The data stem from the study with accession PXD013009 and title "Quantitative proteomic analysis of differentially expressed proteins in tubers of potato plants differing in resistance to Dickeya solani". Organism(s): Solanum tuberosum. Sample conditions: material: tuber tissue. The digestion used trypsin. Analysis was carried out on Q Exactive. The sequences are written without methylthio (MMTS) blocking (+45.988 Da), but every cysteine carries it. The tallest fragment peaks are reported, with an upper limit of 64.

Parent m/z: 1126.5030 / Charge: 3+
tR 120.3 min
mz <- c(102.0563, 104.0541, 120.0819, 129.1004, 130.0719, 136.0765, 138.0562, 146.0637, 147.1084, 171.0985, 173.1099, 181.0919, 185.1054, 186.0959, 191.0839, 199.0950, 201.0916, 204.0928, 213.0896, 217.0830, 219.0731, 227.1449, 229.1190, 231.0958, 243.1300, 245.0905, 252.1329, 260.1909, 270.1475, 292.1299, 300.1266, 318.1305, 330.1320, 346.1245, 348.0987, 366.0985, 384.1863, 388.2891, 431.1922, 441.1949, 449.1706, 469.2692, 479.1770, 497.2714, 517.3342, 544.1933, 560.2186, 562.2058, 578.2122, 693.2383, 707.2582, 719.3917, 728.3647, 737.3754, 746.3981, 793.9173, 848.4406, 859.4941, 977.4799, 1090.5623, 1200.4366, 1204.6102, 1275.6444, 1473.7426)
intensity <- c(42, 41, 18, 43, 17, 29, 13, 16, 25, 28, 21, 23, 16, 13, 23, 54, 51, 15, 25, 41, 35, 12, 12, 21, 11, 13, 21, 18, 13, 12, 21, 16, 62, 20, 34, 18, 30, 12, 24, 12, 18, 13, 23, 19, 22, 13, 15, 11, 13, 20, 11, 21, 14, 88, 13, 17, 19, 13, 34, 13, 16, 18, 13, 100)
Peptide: MSETEDYQTDICSELLPTANIEESDEKLK (high, 99%)
Calculated monoisotopic mass: 3376.4884 Da | Error: -0.4 ppm | Explained intensity: 43% | Bonds covered: 14 of 28
Peak identities:
388.2891,y3
517.3342,y4
719.3917,y6
848.4406,y7
977.4799,y8
1090.5623,y9
1204.6102,y10
1275.6444,y11
1473.7426,y13
737.3754,y13 2+
793.9173,y14 2+
449.1706,b4
578.2122,b5
693.2383,b6
1200.4366,b10
728.3647,y13-H2O 2+
191.0839,a2
318.1305,internal SET
346.1245,internal TED
384.1863,internal PTAN
497.2714,internal PTANI
102.0563,Imm-E
104.0541,Imm-M
136.0765,Imm-Y